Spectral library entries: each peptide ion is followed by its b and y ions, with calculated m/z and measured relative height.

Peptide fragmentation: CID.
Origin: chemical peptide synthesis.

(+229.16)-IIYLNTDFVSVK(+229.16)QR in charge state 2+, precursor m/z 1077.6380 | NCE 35
	343.254:17 b1
	456.338:30 b2
	546.840:6 y7^2
	604.353:2 y8^2
	619.402:42 b3
	660.435:14 y3
	711.899:2 y10^2
	732.486:32 b4
	759.504:7 y4
	768.441:5 y11^2
	846.536:55 y5
	849.972:11 y12^2
	906.514:20 y13^2
	926.553:13 b12^2
	945.604:10 y6
	947.576:9 b6
	990.582:17 b13^2
	1062.603:60 b7
	1092.673:100 y7
	1207.700:21 y8
	1209.672:16 b8
	1308.747:48 y9
	1395.772:5 b10
	1422.790:53 y10
	1494.841:4 b11
	1535.874:35 y11
	1698.938:53 y12
	1812.022:37 y13
	1852.098:5 b12
	1980.157:11 b13

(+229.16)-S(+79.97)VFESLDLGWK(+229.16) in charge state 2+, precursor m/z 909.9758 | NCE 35
	376.276:28 y1
	397.169:10 b1
	496.237:2 b2
	524.305:3 y7^2
	562.355:12 y2
	588.827:1 y8^2
	619.377:35 y3
	643.305:9 b3
	711.895:1 y10^2
	732.461:100 y4
	772.348:28 b4
	847.488:39 y5
	859.380:10 b5
	960.572:12 y6
	972.464:4 b6
	1047.604:42 y7
	1087.491:44 b7
	1176.646:18 y8
	1200.575:12 b8
	1257.597:7 b9
	1323.715:21 y9
	1422.783:16 y10
	1443.676:8 b10

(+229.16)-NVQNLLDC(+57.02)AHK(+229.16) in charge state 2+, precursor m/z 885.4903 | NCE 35
	430.218:2 y5^2
	571.340:9 b3
	685.383:12 b4
	697.856:5 b10^2
	744.402:5 y4
	1026.578:2 b7
	1085.598:100 y7
	1426.767:2 y10

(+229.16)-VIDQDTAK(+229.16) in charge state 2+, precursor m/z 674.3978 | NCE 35
	329.239:27 b1
	376.276:23 y1
	442.323:15 b2
	447.313:7 y2
	548.361:70 y3
	557.350:100 b3
	663.387:12 y4
	685.408:4 b4
	791.446:66 y5
	800.435:68 b5
	901.483:5 b6
	906.473:27 y6
	972.520:8 b7
	1019.557:41 y7

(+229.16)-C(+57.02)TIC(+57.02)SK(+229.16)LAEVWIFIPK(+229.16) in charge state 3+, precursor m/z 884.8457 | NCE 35
	376.276:31 y1
	390.201:3 b1
	473.328:89 y2
	491.249:3 b2
	566.360:1 y7^2
	586.413:16 y3
	604.333:14 b3
	630.881:2 y8^2
	661.372:14 b7^2
	666.400:2 y9^2
	696.891:18 b8^2
	722.942:5 y10^2
	733.481:38 y4
	761.412:87 b9^2
	764.363:4 b4
	810.946:94 b10^2
	846.565:27 y5
	851.395:25 b5
	901.571:6 y11^2
	903.986:72 b11^2
	960.528:100 b12^2
	1025.102:4 y13^2
	1032.644:21 y6
	1034.062:52 b13^2
	1081.644:5 y14^2
	1090.604:48 b14^2
	1131.713:10 y7
	1139.131:9 b15^2
	1208.653:2 b6
	1260.755:4 y8
	1331.792:1 y9
	1392.774:3 b8
	1444.877:1 y10
	1521.817:4 b9

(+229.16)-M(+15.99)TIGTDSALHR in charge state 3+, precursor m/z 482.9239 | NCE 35
	156.593:6 y2^2
	175.119:47 y1
	213.135:12 y3^2
	248.653:18 y4^2
	292.169:47 y5^2
	312.178:53 y2
	349.683:24 y6^2
	377.206:18 b1
	400.206:24 y7^2
	425.262:100 y3
	428.717:59 y8^2
	478.253:18 b2
	496.299:53 y4
	535.783:6 y10^2
	583.331:59 y5
	591.337:100 b3
	636.826:76 b10^2
	648.359:41 b4
	698.358:41 y6
	749.406:18 b5
	799.406:6 y7
	856.427:41 y8
	864.433:18 b6
	1022.503:6 b8

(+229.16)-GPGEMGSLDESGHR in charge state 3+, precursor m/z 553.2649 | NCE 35
	175.119:9 y1
	185.103:2 y3^2
	228.619:2 y4^2
	287.192:5 b1
	293.141:3 y5^2
	312.178:5 y2
	350.654:8 y6^2
	369.199:27 y3
	384.244:2 b2
	407.196:15 y7^2
	441.266:12 b3
	450.712:17 y8^2
	456.231:36 y4
	479.223:28 y9^2
	544.743:33 y10^2
	570.308:84 b4
	585.274:34 y5
	609.264:10 y11^2
	637.775:4 y12^2
	686.302:16 y13^2
	700.301:100 y6
	701.349:60 b5
	742.338:28 b13^2
	758.370:27 b6
	813.385:21 y7
	845.402:33 b7
	900.417:7 y8
	957.438:13 y9
	958.487:13 b8
	1073.513:5 b9
	1202.556:1 b10

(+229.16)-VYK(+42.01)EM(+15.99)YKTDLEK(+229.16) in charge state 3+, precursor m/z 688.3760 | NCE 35
	331.707:1 b3^2
	376.276:50 y1
	417.742:2 y5^2
	481.790:1 y6^2
	492.302:1 b2
	505.318:92 y2
	551.278:2 b6^2
	563.321:5 y7^2
	615.326:85 b7^2
	618.402:79 y3
	636.839:3 y8^2
	662.407:3 b3
	665.849:62 b8^2
	701.360:3 y9^2
	723.363:100 b9^2
	733.429:46 y4
	779.905:91 b10^2
	786.413:2 y10^2
	791.450:2 b4
	834.477:60 y5
	844.426:51 b11^2
	1229.644:1 b7

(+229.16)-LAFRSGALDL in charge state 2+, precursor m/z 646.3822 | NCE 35
	343.254:3 b1
	414.291:6 b2
	466.779:3 b7^2
	523.321:4 b8^2
	561.360:2 b3
	580.835:100 b9^2
	878.473:2 y8
	932.552:1 b7
	949.510:7 y9

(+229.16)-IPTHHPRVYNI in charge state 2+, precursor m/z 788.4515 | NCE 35
	343.254:37 b1
	518.278:2 y8^2
	534.817:3 b7^2
	541.355:3 b3
	584.351:1 b8^2
	617.328:23 y10^2
	664.378:1 y5
	665.883:4 b9^2
	678.414:9 b4
	722.904:26 b10^2
	761.430:26 y6
	815.473:14 b5
	898.489:13 y7
	1035.548:4 y8
	1136.596:1 y9
	1233.649:100 y10